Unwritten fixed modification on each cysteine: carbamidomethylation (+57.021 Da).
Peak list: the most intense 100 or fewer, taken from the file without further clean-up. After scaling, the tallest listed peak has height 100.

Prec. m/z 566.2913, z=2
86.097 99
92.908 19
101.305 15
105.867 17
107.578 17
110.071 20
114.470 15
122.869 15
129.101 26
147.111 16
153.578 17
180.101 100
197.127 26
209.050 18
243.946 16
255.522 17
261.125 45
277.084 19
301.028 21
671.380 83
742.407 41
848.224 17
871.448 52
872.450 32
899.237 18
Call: IM(ox)EAPTQLGR
Match confidence: 0.90
PTMs: oxidation on M2 | Theoretical neutral mass: 1130.5754 Da | Mass error: -6.5 ppm | Share of listed intensity explained: 51% | Bonds covered: 3 of 9 | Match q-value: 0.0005 | From protein: Transporter (NITMOv2_1616, A0A0K2GAS0) | Location: 187-196 | Organism: Nitrospira moscoviensis | Neutral mass: 1130.568 Da
Fragment annotation:
m/z 86.10: imm. L/I
m/z 197.13: b2-64
m/z 261.13: b2
m/z 277.08: int M(ox)E
m/z 671.38: y6
m/z 742.41: y7
m/z 871.45: y8
m/z 872.45: y8 isotope

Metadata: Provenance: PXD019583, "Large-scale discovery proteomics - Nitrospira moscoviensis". The specimen is from Nitrospira moscoviensis. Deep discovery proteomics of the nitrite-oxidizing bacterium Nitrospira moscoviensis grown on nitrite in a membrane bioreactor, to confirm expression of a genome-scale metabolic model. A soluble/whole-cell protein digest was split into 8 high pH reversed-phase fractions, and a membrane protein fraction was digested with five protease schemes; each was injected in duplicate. Recorded for this sample: run type: fraction series; strain: M-1; genome: NZ_CP011801.1; material: cells; medium: NOB mineral salts medium with nitrite; setting: membrane bioreactor, steady state; extract: soluble protein fraction, high pH reversed-phase fractionated; fraction: high pH fraction 5. Cleavage enzyme: trypsin. Measured on Q Exactive.